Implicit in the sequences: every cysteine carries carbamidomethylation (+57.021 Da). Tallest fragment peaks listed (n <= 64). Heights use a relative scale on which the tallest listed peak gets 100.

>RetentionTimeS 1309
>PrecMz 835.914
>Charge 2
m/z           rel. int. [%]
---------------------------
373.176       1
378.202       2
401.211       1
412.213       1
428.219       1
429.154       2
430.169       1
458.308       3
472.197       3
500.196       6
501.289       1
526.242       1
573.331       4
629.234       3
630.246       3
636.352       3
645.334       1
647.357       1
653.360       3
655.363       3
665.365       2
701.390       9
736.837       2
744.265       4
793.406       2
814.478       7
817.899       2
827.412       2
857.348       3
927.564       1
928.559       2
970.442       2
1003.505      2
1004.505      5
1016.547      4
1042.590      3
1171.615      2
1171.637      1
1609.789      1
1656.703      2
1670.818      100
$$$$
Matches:
* SPEDAEDILQDALVR (very high, 99%)
Elemental formula: C70H115N19O28
Monoisotopic mass: 1669.8159 Da
Explained intensity: 74%
Taxon: Akkermansia muciniphila
Measured neutral mass: 1669.813 Da
Residues whose order the peaks leave open: S1-D4, A12-R15
Peak assignments: 458.308 is y4, 573.331 is y5, 701.390 is y6, 814.478 is y7, 927.564 is y8, 1042.590 is y9, 1171.637 is y10, 429.154 is b4, 500.196 is b5, 629.234 is b6, 744.265 is b7, 857.348 is b8, 970.442 is b9, 827.412 is prec-NH3²⁺, 1670.818 is prec

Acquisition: The sample was taken from Akkermansia muciniphila ATCC BAA-835. Experimental condition: strain: ATCC BAA-835; treatment: monoculture; medium: BHI base medium; material: cell pellet; time: 24 h. Peptides were produced with trypsin as the protease. The mass spectrometer was timsTOF Pro.